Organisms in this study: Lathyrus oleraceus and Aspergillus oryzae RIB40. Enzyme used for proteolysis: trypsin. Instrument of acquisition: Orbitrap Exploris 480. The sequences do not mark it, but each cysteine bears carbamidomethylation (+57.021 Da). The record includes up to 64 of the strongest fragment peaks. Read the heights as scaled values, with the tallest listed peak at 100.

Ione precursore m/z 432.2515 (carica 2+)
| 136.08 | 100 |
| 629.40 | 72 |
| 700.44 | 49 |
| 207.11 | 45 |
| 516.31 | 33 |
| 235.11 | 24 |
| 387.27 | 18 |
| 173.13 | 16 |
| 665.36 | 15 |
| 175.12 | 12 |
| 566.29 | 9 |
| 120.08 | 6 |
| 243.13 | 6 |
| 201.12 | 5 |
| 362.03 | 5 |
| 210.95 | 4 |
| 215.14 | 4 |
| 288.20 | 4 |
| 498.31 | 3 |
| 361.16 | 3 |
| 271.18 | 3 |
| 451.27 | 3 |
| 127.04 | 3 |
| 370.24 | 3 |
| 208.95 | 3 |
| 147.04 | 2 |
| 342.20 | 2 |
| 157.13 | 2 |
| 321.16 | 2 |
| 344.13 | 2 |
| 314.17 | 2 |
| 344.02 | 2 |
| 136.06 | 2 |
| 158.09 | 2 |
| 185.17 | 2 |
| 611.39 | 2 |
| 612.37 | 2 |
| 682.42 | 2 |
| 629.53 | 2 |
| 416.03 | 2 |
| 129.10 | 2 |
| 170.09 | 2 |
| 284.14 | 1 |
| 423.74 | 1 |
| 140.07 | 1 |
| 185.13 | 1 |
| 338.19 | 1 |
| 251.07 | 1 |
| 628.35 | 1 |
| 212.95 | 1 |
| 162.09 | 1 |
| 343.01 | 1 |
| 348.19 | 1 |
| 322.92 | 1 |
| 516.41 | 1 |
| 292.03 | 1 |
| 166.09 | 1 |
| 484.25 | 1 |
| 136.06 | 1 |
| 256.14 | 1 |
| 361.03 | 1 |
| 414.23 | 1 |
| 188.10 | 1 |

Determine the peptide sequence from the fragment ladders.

At charge 2+, a precursor m/z of 432.2515 gives a neutral mass of 862.488 Da.

Series: y; read from: C-terminus; start: water plus a proton (19.018):
y1 175.12: +156.10 = R
y2 288.20: +113.08 = L/I
y3 387.27: +99.07 = V
y4 516.31: +129.04 = E
y5 629.40: +113.09 = L/I
y6 700.44: +71.04 = A
Subtracting the last y ion from MH+: 163.06 = Y

b ions: N-terminus first, starting mass one proton (1.007):
b2 235.11: +234.10 = a mass that would fit A + Y, or F + S, or H + P
b3 348.19: +113.08 = L/I

This spectrum was matched to YALEVIR, which has a computed mass of 862.491 Da. The ladders do not distinguish L from I.

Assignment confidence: 99%
Fragment annotation: 175.12: y1; 288.20: y2; 387.27: y3; 516.31: y4; 629.40: y5; 700.44: y6; 235.11: b2; 348.19: b3; 158.09: y1-NH3; 271.18: y2-NH3; 370.24: y3-NH3; 498.31: y4-H2O; 611.39: y5-H2O; 612.37: y5-NH3; 682.42: y6-H2O; 342.20: y6-NH3^2; 207.11: a2; 423.74: precursor-NH3^2; 157.13: AL-CO internal; 185.13: AL internal; 215.14: LE-CO internal; 243.13: LE internal; 314.17: ALE internal; 136.08: imm Y